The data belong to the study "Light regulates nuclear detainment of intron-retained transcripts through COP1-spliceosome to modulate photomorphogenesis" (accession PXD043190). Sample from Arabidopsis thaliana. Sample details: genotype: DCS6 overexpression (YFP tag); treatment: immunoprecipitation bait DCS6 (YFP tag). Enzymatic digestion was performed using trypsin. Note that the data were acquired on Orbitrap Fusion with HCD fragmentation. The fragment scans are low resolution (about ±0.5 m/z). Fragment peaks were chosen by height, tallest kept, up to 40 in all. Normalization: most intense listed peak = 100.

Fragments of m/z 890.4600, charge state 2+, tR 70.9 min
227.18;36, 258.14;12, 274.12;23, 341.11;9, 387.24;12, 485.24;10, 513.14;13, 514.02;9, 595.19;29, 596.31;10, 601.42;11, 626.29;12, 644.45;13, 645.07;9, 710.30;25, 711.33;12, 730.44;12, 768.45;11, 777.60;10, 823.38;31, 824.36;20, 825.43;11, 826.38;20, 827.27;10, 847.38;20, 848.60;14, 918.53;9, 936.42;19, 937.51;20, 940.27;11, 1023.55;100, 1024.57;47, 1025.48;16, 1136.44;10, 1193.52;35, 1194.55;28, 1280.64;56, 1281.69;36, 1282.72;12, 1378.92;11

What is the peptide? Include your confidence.
1) LLSGESGISLIDRFDAS, 0.99

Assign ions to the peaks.
595.19: y5; 710.30: y6; 823.38: y7; 936.42: y8; 1023.55: y9; 1136.44: y10; 1193.52: y11; 1280.64: y12; 777.60: y15++; 227.18: b2; 644.45: b7; 274.12: y3-H2O; 918.53: y8-H2O; 768.45: y15-H2O++; 626.29: b7-H2O; 826.38: b9-H2O; 596.31: y5 isotope; 711.33: y6 isotope; 824.36: y7 isotope; 827.27: b9-H2O isotope; 1024.57: y9 isotope; 1194.55: y11 isotope; 1281.69: y12 isotope

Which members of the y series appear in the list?
y5, y6, y7, y8, y9, y10, y11, y12 and y15.

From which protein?
3-oxoacyl-[acyl-carrier-protein] synthase I, chloroplastic (KAS1, P52410), residues 85 to 101 (other genes whose proteins hold it: 1).

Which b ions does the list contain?
b2 and b7.

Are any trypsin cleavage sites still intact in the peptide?
Missed sites: 1, after R13.